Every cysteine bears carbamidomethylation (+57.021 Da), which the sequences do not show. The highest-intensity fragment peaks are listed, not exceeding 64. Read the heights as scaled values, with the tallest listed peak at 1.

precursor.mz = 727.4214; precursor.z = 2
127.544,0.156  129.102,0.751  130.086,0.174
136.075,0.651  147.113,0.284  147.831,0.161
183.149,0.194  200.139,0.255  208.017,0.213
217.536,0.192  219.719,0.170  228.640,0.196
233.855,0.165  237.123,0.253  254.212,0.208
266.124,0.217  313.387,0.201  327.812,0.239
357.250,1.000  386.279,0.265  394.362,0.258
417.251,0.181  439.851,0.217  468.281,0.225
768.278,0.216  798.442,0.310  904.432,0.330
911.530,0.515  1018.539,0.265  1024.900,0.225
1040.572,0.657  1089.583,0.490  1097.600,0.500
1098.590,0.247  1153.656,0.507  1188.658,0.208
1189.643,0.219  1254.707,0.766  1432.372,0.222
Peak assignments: 129.102: y(1)-H2O, 130.086: y(1)-NH3, 147.113: y(1), 200.139: b(2), 357.250: y(3), 468.281: y(4)-NH3, 798.442: y(7), 911.530: y(8), 1040.572: y(9), 1097.600: b(10), 1153.656: y(10), 1254.707: y(11)
Match: KATIEINAQQPIK
How sure: 99%
Could also be: none close
PTMs: none
Formula: C64H112N18O20
Theoretical neutral mass: 1452.8300 Da
Precursor error: -1.2 ppm
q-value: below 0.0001
Protein match: Candidate alpha-glucosidase Glycoside hydrolase family 97 (Fjoh_1209, A5FKN5)
Organism: Flavobacterium johnsoniae
Order not shown by the fragments: K1-A2, N7-Q10, P11-I12

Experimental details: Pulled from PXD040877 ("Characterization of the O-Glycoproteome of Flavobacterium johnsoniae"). The sample derives from Flavobacterium johnsoniae UW101. Proteolytic enzyme: trypsin. Instrument = Orbitrap Fusion Lumos.